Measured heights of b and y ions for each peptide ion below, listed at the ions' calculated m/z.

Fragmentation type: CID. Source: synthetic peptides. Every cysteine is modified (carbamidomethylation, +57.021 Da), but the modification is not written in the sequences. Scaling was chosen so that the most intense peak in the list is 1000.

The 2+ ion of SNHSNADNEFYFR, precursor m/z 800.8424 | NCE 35
(322.1874) 90 y2+
(339.1411) 59 b3+
(363.6437) 1 b7++
(426.1732) 54 b4+
(438.2060) 2 y6++
(485.1865) 94 b9++
(485.2507) 94 y3+
(531.2380) 5 y8++
(540.2161) 23 b5+
(588.2595) 4 y9++
(611.2532) 75 b6+
(631.7755) 13 y10++
(632.3191) 148 y4+
(640.2523) 6 b11++
(700.3049) 1000 y11++
(713.7866) 43 b12++
(726.2802) 152 b7+
(757.3264) 71 y12++
(761.3617) 57 y5+
(840.3231) 30 b8+
(875.4046) 301 y6+
(969.3657) 105 b9+
(990.4316) 222 y7+
(1061.4686) 199 y8+
(1116.4341) 70 b10+
(1175.5116) 316 y9+
(1262.5437) 489 y10+
(1279.4974) 65 b11+
(1399.6025) 19 y11+
(1426.5658) 49 b12+

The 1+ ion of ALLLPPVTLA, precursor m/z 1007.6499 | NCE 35
(298.2125) 6 b3+
(411.2966) 3 b4+
(500.3079) 12 y5+
(508.3493) 51 b5+
(597.3607) 1000 y6+
(605.4021) 3 b6+
(704.4705) 102 b7+
(710.4447) 134 y7+
(805.5182) 247 b8+
(823.5287) 17 y8+
(918.6023) 285 b9+
(936.6129) 15 y9+

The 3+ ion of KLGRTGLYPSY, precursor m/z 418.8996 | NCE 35
(150.1075) 1 b3++
(182.0812) 153 y1+
(228.1581) 1 b4++
(242.1863) 3 b2+
(269.1132) 12 y2+
(278.6819) 1 b5++
(299.2078) 3 b3+
(307.1927) 1 b6++
(363.7347) 8 b7++
(366.1660) 28 y3+
(445.2664) 168 b8++
(455.3089) 1 b4+
(493.7927) 34 b9++
(507.2562) 2 y9++
(529.2293) 87 y4+
(537.3087) 1000 b10++
(556.3566) 4 b5+
(563.7982) 5 y10++
(613.3780) 1 b6+
(642.3134) 1 y5+
(699.3348) 1 y6+
(726.4621) 1 b7+
(889.5254) 1 b8+

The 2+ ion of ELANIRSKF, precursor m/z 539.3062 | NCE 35
(166.0863) 160 y1+
(243.1339) 205 b2+
(269.1608) 19 y4++
(294.1812) 118 y2+
(314.1711) 46 b3+
(325.7029) 20 y5++
(349.2032) 1 b6++
(381.2133) 161 y3+
(382.7243) 257 y6++
(418.2429) 658 y7++
(428.2140) 66 b4+
(456.7667) 1000 b8++
(474.7849) 634 y8++
(537.3143) 1 y4+
(541.2980) 2 b5+
(650.3984) 444 y5+
(697.3992) 162 b6+
(764.4413) 546 y6+
(784.4312) 164 b7+
(835.4785) 896 y7+
(912.5261) 163 b8+
(948.5625) 6 y8+